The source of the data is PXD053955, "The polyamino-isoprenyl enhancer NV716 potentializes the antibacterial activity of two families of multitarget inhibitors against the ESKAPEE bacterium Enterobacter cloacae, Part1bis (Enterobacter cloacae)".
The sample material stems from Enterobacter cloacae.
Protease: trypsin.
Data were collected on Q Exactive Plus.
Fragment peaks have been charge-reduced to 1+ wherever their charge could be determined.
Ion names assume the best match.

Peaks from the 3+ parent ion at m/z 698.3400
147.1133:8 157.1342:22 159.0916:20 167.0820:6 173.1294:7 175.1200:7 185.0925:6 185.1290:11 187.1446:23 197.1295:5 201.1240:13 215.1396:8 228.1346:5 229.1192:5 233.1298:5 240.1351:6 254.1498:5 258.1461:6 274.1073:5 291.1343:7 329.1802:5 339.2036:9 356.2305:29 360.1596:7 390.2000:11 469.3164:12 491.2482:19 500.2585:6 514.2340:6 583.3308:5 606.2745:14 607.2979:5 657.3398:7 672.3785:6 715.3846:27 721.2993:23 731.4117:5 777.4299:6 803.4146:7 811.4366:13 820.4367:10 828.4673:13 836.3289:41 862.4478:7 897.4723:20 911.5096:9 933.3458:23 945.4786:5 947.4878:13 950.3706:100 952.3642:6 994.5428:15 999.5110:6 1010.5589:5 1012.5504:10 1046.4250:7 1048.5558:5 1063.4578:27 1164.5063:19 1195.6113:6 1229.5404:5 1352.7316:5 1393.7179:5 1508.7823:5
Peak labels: 950.3706 = y8 | 836.3289 = y7 | 356.2305 = b3 | 715.3846 = b6 | 1063.4578 = y9 | 721.2993 = y6 | 187.1446 = internal LT-CO | 933.3458 = y8-NH3 | 157.1342 = a2 | 491.2482 = y4 | 1164.5063 = y10 | 606.2745 = y5 | 811.4366 = b7-NH3 | 828.4673 = b7 | 201.1240 = internal DL-CO | 469.3164 = b4 | 185.1290 = b2 | 390.2000 = y3 | 1012.5504 = b9-H2O | 339.2036 = b3-NH3 | 911.5096 = b8-H2O | 147.1133 = y1 | 215.1396 = internal LT | 1046.4250 = y9-NH3 | 360.1596 = internal LMD | 258.1461 = y2-H2O | 228.1346 = internal LN | 229.1192 = internal DL | 329.1802 = internal TLN | 583.3308 = b5-NH3 | 197.1295 = internal LT-H2O
Match: ALK[Carbamyl]LMDLTTLNDDDTNEK (prob. 0.75); or [Carbamyl]-ALKLMDLTTLNDDDTNEK (prob. 0.15)
The doubt is over which residue is modified.
Measured neutral mass: 2091.998 Da